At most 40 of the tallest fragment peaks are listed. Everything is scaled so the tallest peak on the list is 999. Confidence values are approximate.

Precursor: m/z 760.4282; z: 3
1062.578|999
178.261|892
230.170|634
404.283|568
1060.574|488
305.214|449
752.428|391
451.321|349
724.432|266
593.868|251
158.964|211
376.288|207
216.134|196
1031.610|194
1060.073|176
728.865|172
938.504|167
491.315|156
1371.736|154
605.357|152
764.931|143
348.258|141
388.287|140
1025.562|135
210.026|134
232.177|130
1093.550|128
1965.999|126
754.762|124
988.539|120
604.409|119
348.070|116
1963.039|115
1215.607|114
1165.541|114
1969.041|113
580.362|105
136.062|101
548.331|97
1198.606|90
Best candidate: [TMTpro]-VSGGFPEDSSK[TMTpro]EK[TMTpro] 0.99
Mods: a TMTpro tag on the N-terminus, a TMTpro tag on K11 and a TMTpro tag on K13; Molecular formula: C82[13C]21H166N18[15N]6O32; Theoretical neutral mass: 2278.2627 Da; Precursor mass error: +0.0 ppm; Intensity explained: 36%; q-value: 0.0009; Residues whose order the peaks leave open: P6-D8, S9-K11
Matched peaks: y1 at 451.321; y2 at 580.362; y5 2+ at 593.868; y12 2+ at 938.504; b1 at 404.283; b2 at 491.315; b3 at 548.331; b4 at 605.357; b5 at 752.428; b8 at 1093.550; a1 at 376.288; a5 at 724.432; precursor-NH3 3+ at 754.762; tag ion at 305.214

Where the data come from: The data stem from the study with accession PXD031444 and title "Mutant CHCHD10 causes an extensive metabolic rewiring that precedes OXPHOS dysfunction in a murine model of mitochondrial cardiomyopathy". Biological source: Mus musculus. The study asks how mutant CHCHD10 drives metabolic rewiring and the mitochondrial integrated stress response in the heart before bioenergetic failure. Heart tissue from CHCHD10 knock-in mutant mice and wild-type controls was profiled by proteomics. Sample details: material: heart. The digestion used trypsin. Recorded with HCD fragmentation (instrument: Orbitrap Fusion Lumos).